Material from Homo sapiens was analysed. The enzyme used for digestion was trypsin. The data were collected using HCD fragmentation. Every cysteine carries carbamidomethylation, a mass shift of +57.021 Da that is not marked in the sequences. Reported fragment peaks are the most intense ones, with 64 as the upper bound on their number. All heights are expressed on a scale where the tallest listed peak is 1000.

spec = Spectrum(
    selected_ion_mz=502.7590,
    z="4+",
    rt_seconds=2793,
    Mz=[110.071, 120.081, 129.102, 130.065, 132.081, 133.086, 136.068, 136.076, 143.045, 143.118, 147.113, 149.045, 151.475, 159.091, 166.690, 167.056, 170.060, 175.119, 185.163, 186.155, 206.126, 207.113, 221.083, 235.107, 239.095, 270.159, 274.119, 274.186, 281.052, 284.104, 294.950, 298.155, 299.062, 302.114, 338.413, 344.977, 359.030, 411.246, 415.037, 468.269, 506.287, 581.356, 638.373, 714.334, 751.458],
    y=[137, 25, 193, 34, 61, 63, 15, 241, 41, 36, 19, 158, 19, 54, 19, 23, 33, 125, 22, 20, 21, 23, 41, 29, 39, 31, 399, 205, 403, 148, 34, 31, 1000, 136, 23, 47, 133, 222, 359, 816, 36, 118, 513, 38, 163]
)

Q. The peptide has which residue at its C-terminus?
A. Arginine (R).

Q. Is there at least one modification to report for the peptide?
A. No, there is none to report.

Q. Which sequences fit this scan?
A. DWKNQDHYAVLGLGHVR (0.99)

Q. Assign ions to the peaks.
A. 110.071 [immonium H] | 136.076 [immonium Y] | 159.091 [immonium W] | 175.119 [y1] | 206.126 [y3^2] | 207.113 [int(YA-CO)] | 235.107 [int(YA)] | 274.119 [a2] | 274.186 [y2] | 284.104 [b2-H2O] | 302.114 [b2] | 411.246 [y3] | 468.269 [y4] | 581.356 [y5] | 638.373 [y6] | 714.334 [b12^2] | 751.458 [y7]